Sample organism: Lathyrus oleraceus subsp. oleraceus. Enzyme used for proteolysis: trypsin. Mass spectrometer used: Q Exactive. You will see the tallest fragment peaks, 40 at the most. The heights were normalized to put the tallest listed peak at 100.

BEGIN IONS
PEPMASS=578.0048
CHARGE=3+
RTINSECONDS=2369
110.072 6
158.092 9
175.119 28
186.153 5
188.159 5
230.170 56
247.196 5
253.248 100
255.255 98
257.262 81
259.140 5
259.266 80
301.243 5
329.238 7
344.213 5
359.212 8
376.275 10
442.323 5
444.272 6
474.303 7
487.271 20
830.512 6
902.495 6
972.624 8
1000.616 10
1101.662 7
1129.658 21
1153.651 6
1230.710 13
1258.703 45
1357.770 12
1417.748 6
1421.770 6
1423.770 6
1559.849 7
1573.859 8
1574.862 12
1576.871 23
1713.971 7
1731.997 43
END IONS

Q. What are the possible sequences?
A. (tmt)-NK(tmt)EGLEEVVTR
Confidence: secure, 99%
Also possible: -

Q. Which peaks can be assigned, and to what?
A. y1-NH3 158.09 | y1 175.12 | cleaved tag 230.17 | y2-NH3 259.14 | b1 344.21 | b4++ 444.27 | y4 474.30 | b3 830.51 | y8 902.50 | a5 972.62 | b5 1000.62 | a6 1101.66 | b6 1129.66 | a7 1230.71 | b7 1258.70 | b8 1357.77 | p 1732.00

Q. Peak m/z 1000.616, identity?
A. The ion observed at m/z 1000.616 is b5. It represents the first 5 residues (NKEGL), charge 1+.

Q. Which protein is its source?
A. Prefoldin subunit 2 (KIW84_056311, A0A9D4WZ13, Pisum sativum), residues 121 to 131.